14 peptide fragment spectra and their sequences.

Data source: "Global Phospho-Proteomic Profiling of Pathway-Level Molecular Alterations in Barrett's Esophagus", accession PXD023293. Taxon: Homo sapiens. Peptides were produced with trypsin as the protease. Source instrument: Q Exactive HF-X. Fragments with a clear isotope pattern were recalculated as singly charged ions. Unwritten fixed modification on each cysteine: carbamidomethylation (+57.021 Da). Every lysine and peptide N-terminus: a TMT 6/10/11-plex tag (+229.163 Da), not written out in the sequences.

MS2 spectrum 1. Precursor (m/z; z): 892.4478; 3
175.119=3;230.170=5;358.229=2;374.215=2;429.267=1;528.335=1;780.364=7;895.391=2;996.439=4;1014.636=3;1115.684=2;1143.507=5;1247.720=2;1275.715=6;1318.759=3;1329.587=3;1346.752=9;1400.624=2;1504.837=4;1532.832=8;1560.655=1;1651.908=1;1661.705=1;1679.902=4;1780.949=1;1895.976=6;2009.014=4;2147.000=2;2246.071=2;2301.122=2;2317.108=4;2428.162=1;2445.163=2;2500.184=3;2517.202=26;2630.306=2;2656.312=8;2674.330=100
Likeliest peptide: QAVKETCAWFTDNYEQAR
Estimated confidence: 0.99
Peak identities: 175.119 = y1 +R | 374.215 = y3 +QA | 780.364 = y6 +NYE | 895.391 = y7 +D | 996.439 = y8 +T | 1143.507 = y9 +F | 1329.587 = y10 +W | 1400.624 = y11 +A | 1560.655 = y12 +C | 1661.705 = y13 +T | 358.229 = b1 +Q | 429.267 = b2 +A | 528.335 = b3 +V | 1014.636 = b5 +KE | 1115.684 = b6 +T | 1275.715 = b7 +C | 1346.752 = b8 +A | 1532.832 = b9 +W | 1679.902 = b10 +F | 1780.949 = b11 +T | 1895.976 = b12 +D | 1247.720 = a7 | 1318.759 = a8 | 1504.837 = a9 | 1651.908 = a10 | 230.170 = intact tag

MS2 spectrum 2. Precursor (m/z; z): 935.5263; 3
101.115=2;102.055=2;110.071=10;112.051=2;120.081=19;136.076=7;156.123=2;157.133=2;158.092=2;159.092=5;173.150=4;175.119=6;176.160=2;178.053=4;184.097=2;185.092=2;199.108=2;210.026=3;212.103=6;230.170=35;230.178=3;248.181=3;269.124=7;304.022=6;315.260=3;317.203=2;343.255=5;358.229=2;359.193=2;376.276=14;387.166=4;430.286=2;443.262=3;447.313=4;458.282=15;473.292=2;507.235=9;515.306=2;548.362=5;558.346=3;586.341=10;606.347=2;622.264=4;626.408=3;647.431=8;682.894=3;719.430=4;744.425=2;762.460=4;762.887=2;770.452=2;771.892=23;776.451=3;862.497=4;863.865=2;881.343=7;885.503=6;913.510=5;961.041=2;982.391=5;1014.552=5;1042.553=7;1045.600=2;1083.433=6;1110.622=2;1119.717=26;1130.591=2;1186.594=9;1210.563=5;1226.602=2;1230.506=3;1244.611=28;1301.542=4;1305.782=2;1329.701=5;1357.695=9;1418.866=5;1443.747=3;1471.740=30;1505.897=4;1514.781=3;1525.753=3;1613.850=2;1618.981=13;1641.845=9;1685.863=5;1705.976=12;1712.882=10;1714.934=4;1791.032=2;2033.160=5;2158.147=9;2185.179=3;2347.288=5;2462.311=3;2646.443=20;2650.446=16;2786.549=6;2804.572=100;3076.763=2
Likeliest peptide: LDGAWLEGDLSLADKDVTAK
Estimated confidence: 0.99
Peak identities: 376.276 = y1 +K | 447.313 = y2 +A | 548.362 = y3 +T | 647.431 = y4 +V | 762.460 = y5 +D | 1119.717 = y6 +K | 1305.782 = y8 +AD | 1418.866 = y9 +L | 1505.897 = y10 +S | 1618.981 = y11 +L | 1791.032 = y13 +GD | 2033.160 = y15 +LE | 2347.288 = y18 +GAW | 2462.311 = y19 +D | 343.255 = b1 +L | 458.282 = b2 +D | 515.306 = b3 +G | 586.341 = b4 +A | 885.503 = b6 +WL | 1014.552 = b7 +E | 1186.594 = b9 +GD | 1685.863 = b14 | 2158.147 = b16 +KD | 315.260 = a1 | 430.286 = a2 | 558.346 = a4 | 2804.572 = precursor | 102.055 = immonium E | 159.092 = immonium W | 230.170 = intact tag

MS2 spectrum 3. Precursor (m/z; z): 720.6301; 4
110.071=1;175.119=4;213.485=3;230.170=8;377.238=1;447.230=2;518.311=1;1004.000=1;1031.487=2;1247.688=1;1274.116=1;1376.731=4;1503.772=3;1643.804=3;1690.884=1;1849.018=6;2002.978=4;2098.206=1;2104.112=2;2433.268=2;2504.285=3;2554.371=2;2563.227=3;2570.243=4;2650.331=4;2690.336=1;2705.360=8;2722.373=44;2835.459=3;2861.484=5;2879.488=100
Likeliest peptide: FSTYTSDKDENKLSEASGGR
Estimated confidence: 0.90
Peak identities: 175.119 = y1 +R | 447.230 = y5 | 1247.688 = y10 | 1376.731 = y11 +E | 1849.018 = y13 +KD | 377.238 = b1 +F | 1031.487 = b7 | 1503.772 = b9 +KD | 2104.112 = b12 +ENK | 2433.268 = b15 +LSE | 2879.488 = precursor | 230.170 = intact tag

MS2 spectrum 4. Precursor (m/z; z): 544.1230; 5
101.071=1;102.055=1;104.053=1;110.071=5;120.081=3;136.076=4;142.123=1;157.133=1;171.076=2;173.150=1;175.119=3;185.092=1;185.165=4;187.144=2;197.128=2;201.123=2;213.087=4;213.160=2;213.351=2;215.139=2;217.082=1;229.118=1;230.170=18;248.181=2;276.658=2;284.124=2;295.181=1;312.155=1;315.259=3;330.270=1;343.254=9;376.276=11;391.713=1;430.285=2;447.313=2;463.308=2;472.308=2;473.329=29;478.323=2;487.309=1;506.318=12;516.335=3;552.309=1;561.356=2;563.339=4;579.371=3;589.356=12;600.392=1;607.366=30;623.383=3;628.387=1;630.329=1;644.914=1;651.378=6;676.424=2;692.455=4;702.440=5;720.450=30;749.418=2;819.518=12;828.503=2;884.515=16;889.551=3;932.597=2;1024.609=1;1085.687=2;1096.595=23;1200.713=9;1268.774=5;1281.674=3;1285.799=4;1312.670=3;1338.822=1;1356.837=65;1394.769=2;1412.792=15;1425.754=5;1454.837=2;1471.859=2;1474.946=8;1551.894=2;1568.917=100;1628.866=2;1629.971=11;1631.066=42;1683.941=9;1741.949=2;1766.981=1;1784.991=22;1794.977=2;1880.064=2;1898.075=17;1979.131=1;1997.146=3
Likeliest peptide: LYTLVLTDPDAPSRKDPK
Estimated confidence: 0.99
Peak identities: 376.276 = y1 +K | 473.329 = y2 +P | 1285.799 = y7 | 1356.837 = y8 +A | 1471.859 = y9 +D | 1568.917 = y10 +P | 1683.941 = y11 +D | 1784.991 = y12 +T | 1898.075 = y13 +L | 1997.146 = y14 +V | 343.254 = b1 +L | 506.318 = b2 +Y | 607.366 = b3 +T | 720.450 = b4 +L | 819.518 = b5 +V | 932.597 = b6 +L | 1268.774 = y7-NH3 | 1338.822 = y8-H2O | 1454.837 = y9-NH3 | 1551.894 = y10-NH3 | 1766.981 = y12-H2O | 1880.064 = y13-H2O | 1979.131 = y14-H2O | 589.356 = b3-H2O | 702.440 = b4-H2O | 315.259 = a1 | 478.323 = a2 | 579.371 = a3 | 692.455 = a4 | 185.092 = PS internal | 185.165 = LV-CO internal | 187.144 = TL-CO internal | 197.128 = TL-H2O internal | 213.087 = DP internal | 213.160 = LV internal | 215.139 = TL internal | 217.082 = TD internal | 284.124 = PDA internal | 136.076 = immonium Y | 230.170 = intact tag

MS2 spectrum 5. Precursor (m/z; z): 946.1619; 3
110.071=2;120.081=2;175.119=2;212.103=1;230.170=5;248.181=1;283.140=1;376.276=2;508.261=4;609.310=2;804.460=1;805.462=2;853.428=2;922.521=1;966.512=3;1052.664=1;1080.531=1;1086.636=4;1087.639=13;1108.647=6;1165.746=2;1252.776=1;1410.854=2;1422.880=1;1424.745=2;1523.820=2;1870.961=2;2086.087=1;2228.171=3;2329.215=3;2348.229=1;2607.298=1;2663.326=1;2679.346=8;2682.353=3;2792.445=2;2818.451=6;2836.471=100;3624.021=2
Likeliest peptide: YDTPFIFAEVNSDKVYWQR
Estimated confidence: 0.99
Peak identities: 175.119 = y1 +R | 1108.647 = y6 | 1424.745 = y9 +NSD | 1523.820 = y10 +V | 1870.961 = y13 +FAE | 2228.171 = y16 +PFI | 2329.215 = y17 +T | 508.261 = b2 +YD | 609.310 = b3 +T | 853.428 = b5 +PF | 966.512 = b6 +I | 2086.087 = b14 | 2348.229 = b16 +VY | 2836.471 = precursor | 120.081 = immonium F | 230.170 = intact tag

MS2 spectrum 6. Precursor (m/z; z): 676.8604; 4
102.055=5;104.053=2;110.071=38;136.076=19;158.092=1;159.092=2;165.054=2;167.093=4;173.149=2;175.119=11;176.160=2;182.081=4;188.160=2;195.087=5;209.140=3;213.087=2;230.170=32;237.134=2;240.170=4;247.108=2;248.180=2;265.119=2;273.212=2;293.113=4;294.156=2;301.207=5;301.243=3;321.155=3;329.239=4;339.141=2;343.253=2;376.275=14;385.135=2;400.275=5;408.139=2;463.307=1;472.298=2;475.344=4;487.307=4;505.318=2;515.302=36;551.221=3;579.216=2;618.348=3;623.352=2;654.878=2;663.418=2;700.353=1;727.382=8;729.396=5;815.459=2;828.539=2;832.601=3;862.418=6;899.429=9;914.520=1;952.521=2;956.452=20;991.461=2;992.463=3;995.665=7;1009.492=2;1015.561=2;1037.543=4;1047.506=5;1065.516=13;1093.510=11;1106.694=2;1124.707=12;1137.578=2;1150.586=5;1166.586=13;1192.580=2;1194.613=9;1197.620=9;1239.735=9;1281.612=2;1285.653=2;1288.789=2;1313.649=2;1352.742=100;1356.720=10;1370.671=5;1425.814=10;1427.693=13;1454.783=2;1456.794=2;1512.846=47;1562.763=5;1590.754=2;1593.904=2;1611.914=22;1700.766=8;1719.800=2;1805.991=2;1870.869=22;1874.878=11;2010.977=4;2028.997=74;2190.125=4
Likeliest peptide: AVDPDGDGHVSWDEYKVK
Estimated confidence: 0.99
Peak identities: 376.275 = y1 +K | 475.344 = y2 +V | 832.601 = y3 +K | 995.665 = y4 +Y | 1124.707 = y5 +E | 1239.735 = y6 +D | 1425.814 = y7 +W | 1512.846 = y8 +S | 1611.914 = y9 +V | 1805.991 = y11 +GH | 2190.125 = y15 | 301.207 = b1 +A | 400.275 = b2 +V | 515.302 = b3 +D | 727.382 = b5 +PD | 899.429 = b7 +GD | 956.452 = b8 +G | 1093.510 = b9 +H | 1192.580 = b10 +V | 1106.694 = y5-H2O | 1593.904 = y9-H2O | 273.212 = a1 | 487.307 = a3 | 1065.516 = a9 | 294.156 = GHV internal | 385.135 = DPDG internal | 408.139 = DEY internal | 579.216 = PDGDGH internal | 102.055 = immonium E | 110.071 = immonium H | 136.076 = immonium Y | 159.092 = immonium W | 230.170 = intact tag

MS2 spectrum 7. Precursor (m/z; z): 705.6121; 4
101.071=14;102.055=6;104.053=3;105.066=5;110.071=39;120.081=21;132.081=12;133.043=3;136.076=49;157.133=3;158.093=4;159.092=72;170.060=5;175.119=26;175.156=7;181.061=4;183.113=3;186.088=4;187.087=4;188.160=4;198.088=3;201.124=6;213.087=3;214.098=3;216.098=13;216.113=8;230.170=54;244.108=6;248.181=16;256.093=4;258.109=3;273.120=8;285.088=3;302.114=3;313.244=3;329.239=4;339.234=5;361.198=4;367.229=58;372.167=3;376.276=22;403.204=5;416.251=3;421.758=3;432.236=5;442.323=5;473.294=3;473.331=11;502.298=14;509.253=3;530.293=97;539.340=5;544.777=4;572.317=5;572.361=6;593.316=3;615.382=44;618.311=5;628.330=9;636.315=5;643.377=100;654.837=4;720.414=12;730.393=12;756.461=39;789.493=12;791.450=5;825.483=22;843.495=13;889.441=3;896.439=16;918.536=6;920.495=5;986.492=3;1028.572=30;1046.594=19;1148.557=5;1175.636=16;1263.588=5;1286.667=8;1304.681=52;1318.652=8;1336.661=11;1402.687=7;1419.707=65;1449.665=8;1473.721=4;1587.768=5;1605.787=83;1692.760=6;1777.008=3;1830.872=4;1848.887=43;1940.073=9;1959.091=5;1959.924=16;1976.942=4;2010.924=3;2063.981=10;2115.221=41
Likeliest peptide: HYLLSQGWWDEEQEKAWR
Estimated confidence: 0.99
Peak identities: 175.119 = y1 +R | 361.198 = y2 +W | 432.236 = y3 +A | 789.493 = y4 +K | 918.536 = y5 +E | 1046.594 = y6 +Q | 1175.636 = y7 +E | 1304.681 = y8 +E | 1419.707 = y9 +D | 1605.787 = y10 +W | 896.439 = y11^2+ +W | 1848.887 = y12 +G | 1976.942 = y13 +Q | 2063.981 = y14 +S | 367.229 = b1 +H | 530.293 = b2 +Y | 643.377 = b3 +L | 756.461 = b4 +L | 843.495 = b5 +S | 1028.572 = b7 +QG | 158.093 = y1-NH3 | 1286.667 = y8-H2O | 1402.687 = y9-NH3 | 1587.768 = y10-H2O | 1830.872 = y12-H2O | 1959.924 = y13-NH3 | 825.483 = b5-H2O | 339.234 = a1 | 502.298 = a2 | 615.382 = a3 | 183.113 = LS-H2O internal | 186.088 = QG internal | 198.088 = SQ-H2O internal | 201.124 = LS internal | 216.098 = SQ internal | 216.113 = GW-CO internal | 244.108 = GW internal | 258.109 = EQ internal | 273.120 = SQG internal | 302.114 = WD internal | 372.167 = QGW internal | 101.071 = immonium Q | 102.055 = immonium E | 110.071 = immonium H | 136.076 = immonium Y | 159.092 = immonium W | 230.170 = intact tag

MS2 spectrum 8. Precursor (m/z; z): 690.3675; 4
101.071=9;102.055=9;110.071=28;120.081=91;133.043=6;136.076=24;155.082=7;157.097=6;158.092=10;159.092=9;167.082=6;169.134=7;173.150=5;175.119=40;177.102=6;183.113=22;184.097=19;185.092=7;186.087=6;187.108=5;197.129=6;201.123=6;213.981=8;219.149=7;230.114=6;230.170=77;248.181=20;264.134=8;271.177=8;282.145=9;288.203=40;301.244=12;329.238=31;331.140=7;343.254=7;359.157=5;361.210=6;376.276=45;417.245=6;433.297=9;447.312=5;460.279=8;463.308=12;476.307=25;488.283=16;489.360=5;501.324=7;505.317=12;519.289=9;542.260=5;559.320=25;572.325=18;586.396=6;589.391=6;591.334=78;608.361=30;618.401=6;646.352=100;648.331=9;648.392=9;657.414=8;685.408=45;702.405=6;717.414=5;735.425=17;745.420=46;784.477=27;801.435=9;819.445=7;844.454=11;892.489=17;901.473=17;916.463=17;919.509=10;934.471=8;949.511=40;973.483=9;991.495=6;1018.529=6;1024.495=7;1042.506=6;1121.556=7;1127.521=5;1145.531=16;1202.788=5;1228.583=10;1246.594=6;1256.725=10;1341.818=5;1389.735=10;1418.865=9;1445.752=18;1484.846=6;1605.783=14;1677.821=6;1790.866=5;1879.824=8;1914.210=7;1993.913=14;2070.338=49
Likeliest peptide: DLGGIVLANACGPCIGQWDRK
Estimated confidence: 0.90
Peak identities: 376.276 = y1 +K | 417.245 = y4^2+ +WDR | 1445.752 = y10 | 1605.783 = y11 +C | 1790.866 = y13 +NA | 572.325 = b4 | 685.408 = b5 +I | 784.477 = b6 +V | 657.414 = a5 | 101.071 = immonium Q | 133.043 = immonium C(cam) | 159.092 = immonium W | 230.170 = intact tag

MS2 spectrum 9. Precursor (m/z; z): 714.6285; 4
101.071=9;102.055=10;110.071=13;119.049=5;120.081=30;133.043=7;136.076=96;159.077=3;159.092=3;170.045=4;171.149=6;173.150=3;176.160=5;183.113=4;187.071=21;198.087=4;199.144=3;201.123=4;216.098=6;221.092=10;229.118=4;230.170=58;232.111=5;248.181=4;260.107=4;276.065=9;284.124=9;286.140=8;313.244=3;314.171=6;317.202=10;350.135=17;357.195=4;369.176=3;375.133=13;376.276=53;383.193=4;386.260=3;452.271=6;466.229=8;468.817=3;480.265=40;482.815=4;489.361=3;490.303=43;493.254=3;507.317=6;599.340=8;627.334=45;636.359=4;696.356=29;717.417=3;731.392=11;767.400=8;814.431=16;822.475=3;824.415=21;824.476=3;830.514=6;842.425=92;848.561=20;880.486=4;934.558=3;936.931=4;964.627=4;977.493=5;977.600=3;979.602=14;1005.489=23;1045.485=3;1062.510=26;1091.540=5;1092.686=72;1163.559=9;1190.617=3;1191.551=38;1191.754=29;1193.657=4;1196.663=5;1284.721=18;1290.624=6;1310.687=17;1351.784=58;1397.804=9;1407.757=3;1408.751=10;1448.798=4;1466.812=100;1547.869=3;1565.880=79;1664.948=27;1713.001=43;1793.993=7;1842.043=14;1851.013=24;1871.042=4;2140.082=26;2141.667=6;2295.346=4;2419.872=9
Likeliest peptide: SYFSQYGEVVDCVIMKDK
Estimated confidence: 0.99
Peak identities: 376.276 = y1 +K | 848.561 = y3 +KD | 979.602 = y4 +M | 490.303 = y4^2+ | 1092.686 = y5 +I | 1191.754 = y6 +V | 1351.784 = y7 +C | 1466.812 = y8 +D | 1565.880 = y9 +V | 1664.948 = y10 +V | 1793.993 = y11 +E | 1851.013 = y12 +G | 317.202 = b1 +S | 480.265 = b2 +Y | 627.334 = b3 +F | 842.425 = b5 +SQ | 1005.489 = b6 +Y | 1062.510 = b7 +G | 1191.551 = b8 +E | 1290.624 = b9 +V | 1448.798 = y8-H2O | 1547.869 = y9-H2O | 696.356 = b4-H2O | 824.415 = b5-H2O | 1045.485 = b7-NH3 | 452.271 = a2 | 599.340 = a3 | 814.431 = a5 | 977.493 = a6 | 1163.559 = a8 | 159.077 = GE-CO internal | 171.149 = VV-CO internal | 187.071 = GE internal | 198.087 = SQ-H2O internal | 199.144 = VV internal | 201.123 = EV-CO internal | 216.098 = SQ internal | 221.092 = YG internal | 229.118 = EV internal | 232.111 = CV-CO internal | 260.107 = CV internal | 276.065 = DC internal | 286.140 = GEV internal | 314.171 = VVD internal | 350.135 = YGE internal | 375.133 = VDC internal | 717.417 = IMKD internal | 101.071 = immonium Q | 102.055 = immonium E | 120.081 = immonium F | 133.043 = immonium C(cam) | 136.076 = immonium Y | 230.170 = intact tag

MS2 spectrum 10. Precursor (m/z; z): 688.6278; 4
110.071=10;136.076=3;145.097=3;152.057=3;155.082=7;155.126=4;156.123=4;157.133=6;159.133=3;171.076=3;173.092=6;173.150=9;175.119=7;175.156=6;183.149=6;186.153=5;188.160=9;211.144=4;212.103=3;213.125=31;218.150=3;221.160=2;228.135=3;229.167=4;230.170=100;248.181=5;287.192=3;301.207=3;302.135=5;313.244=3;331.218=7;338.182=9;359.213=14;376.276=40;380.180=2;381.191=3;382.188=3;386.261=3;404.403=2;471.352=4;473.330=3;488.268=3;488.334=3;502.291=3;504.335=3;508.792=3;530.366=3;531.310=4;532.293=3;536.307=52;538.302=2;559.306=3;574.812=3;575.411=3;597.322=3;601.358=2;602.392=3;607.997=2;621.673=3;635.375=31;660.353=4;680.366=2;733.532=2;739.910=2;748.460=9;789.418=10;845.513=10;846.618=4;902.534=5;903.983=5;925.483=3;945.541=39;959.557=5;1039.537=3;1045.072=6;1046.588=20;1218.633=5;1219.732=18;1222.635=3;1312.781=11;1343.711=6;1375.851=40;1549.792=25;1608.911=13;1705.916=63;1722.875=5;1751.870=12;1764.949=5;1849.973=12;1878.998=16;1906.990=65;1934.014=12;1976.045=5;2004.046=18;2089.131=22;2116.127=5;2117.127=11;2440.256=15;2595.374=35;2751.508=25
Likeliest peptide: EGGKDACKGDSGGPLVCK
Estimated confidence: 0.99
Peak identities: 376.276 = y1 +K | 536.307 = y2 +C | 635.375 = y3 +V | 748.460 = y4 +L | 845.513 = y5 +P | 902.534 = y6 +G | 959.557 = y7 +G | 1046.588 = y8 +S | 1218.633 = y10 +GD | 903.983 = y13^2+ +ACK | 359.213 = b1 +E | 945.541 = b5 | 508.792 = b6^2+ +A | 1705.916 = b10 | 1849.973 = b12 +SG | 925.483 = b12^2+ | 1906.990 = b13 +G | 2004.046 = b14 +P | 2117.127 = b15 +L | 331.218 = a1 | 1878.998 = a13 | 1976.045 = a14 | 2089.131 = a15 | 2751.508 = precursor | 212.103 = GGP internal | 230.170 = intact tag

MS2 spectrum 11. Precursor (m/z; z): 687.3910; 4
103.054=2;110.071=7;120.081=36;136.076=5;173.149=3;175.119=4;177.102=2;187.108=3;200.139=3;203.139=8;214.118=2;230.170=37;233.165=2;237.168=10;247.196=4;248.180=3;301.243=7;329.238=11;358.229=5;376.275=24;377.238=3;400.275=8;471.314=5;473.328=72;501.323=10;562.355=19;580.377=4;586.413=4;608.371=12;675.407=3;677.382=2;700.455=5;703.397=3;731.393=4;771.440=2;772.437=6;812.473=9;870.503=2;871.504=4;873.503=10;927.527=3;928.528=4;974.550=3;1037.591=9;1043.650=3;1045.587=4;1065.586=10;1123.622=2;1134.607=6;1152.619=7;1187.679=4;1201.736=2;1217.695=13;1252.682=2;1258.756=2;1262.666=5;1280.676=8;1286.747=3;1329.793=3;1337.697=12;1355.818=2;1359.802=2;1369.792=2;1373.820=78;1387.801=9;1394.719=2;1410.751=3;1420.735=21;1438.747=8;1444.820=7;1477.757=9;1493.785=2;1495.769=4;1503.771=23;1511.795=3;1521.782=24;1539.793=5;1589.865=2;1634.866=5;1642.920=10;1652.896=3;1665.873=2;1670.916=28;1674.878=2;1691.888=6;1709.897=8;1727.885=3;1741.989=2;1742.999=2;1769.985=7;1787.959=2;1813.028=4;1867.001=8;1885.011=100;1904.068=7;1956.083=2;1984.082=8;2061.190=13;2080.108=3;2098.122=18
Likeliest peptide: ATVAAFTASEGHAHPRVVELPK
Estimated confidence: 0.90
Peak identities: 376.275 = y1 +K | 473.328 = y2 +P | 237.168 = y2^2+ | 586.413 = y3 +L | 358.229 = y4^2+ +E | 928.528 = y15^2+ | 1123.622 = y19^2+ | 501.323 = b3 +ATV | 873.503 = b7-H2O | 110.071 = immonium H | 120.081 = immonium F | 230.170 = intact tag

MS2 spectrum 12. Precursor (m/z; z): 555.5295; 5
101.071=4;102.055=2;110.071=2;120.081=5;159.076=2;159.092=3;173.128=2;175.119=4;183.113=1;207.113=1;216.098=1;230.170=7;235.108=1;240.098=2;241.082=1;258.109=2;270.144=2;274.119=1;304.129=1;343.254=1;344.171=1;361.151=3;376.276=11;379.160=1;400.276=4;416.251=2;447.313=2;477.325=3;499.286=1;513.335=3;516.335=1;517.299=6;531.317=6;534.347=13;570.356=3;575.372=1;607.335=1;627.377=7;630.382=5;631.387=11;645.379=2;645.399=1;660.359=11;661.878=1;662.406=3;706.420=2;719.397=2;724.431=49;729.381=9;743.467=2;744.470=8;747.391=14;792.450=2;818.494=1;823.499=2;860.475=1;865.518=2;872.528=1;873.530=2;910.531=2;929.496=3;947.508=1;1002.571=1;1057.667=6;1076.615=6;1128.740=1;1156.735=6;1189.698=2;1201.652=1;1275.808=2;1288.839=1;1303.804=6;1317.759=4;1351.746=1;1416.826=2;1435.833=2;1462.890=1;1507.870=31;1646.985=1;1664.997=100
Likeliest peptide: DKYPNLQVIGGNVVTAAQAK
Estimated confidence: 0.90
Peak identities: 376.276 = y1 +K | 447.313 = y2 +A | 575.372 = y3 +Q | 818.494 = y6 +TAA | 865.518 = b3 +DKY | 1076.615 = b5 +PN | 1189.698 = b6 +L | 1317.759 = b7 +Q | 1416.826 = b8 +V | 101.071 = immonium Q | 230.170 = intact tag

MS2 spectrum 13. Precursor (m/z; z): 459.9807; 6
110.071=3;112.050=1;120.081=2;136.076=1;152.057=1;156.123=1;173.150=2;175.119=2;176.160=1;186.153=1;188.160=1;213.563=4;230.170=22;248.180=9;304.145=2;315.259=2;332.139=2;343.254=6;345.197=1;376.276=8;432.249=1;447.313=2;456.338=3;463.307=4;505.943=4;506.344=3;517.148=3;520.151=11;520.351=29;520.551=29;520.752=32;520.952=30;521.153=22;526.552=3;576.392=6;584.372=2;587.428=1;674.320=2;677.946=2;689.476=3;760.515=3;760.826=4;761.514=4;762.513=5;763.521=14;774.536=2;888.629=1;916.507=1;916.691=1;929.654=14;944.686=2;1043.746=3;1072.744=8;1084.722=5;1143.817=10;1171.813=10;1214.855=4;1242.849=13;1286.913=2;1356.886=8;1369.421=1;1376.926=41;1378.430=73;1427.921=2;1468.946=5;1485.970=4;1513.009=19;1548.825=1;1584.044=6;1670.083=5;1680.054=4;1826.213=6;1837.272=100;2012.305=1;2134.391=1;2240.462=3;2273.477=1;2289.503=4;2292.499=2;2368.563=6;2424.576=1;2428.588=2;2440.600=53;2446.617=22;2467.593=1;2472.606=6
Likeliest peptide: KKQVAPEKPVKK
Estimated confidence: 0.90
Peak identities: 376.276 = y1 +K | 929.654 = y4 +PVK | 1286.913 = y5 +K | 1513.009 = y7 +PE | 1584.044 = y8 +A | 1084.722 = y11^2+ +KQV | 587.428 = b1 +K | 944.686 = b2 +K | 1072.744 = b3 +Q | 1171.813 = b4 +V | 1242.849 = b5 +A | 1468.946 = b7 +PE | 1826.213 = b8 +K | 916.691 = a2 | 1143.817 = a4 | 1214.855 = a5 | 230.170 = intact tag

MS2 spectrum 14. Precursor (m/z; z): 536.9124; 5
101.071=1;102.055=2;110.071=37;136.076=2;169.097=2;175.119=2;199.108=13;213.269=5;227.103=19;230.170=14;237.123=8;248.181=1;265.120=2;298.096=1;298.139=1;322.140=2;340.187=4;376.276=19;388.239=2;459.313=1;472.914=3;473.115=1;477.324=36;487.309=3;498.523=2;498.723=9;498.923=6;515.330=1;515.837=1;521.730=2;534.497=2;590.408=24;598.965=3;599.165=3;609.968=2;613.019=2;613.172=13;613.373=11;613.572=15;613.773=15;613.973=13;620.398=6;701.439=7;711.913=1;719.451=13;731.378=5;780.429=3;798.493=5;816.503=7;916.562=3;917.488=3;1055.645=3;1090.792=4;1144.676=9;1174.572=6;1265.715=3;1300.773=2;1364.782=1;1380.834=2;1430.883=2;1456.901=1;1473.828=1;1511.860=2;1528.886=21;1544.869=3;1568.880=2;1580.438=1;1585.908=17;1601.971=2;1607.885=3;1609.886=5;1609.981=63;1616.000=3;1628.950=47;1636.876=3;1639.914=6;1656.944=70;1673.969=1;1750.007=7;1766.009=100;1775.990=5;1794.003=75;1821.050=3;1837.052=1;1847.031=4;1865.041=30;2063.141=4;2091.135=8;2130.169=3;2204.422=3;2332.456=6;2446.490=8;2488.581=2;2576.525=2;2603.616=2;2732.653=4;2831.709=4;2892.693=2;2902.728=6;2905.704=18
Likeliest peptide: NSQKIDRLDGAHAPELTK
Estimated confidence: 0.99
Peak identities: 376.276 = y1 +K | 477.324 = y2 +T | 590.408 = y3 +L | 719.451 = y4 +E | 816.503 = y5 +P | 916.562 = b4 | 515.330 = b5^2+ +I | 1144.676 = b6 +D | 1300.773 = b7 +R | 1528.886 = b9 +LD | 1585.908 = b10 +G | 1656.944 = b11 +A | 1794.003 = b12 +H | 1865.041 = b13 +A | 2091.135 = b15 +PE | 459.313 = y2-H2O | 701.439 = y4-H2O | 798.493 = y5-H2O | 1511.860 = b9-NH3 | 1568.880 = b10-NH3 | 1639.914 = b11-NH3 | 1775.990 = b12-H2O | 1847.031 = b13-H2O | 1628.950 = a11 | 1766.009 = a12 | 1837.052 = a13 | 2063.141 = a15 | 169.097 = AP internal | 199.108 = PE-CO internal | 227.103 = PE internal | 298.139 = APE internal | 340.187 = PEL internal | 101.071 = immonium Q | 102.055 = immonium E | 110.071 = immonium H | 230.170 = intact tag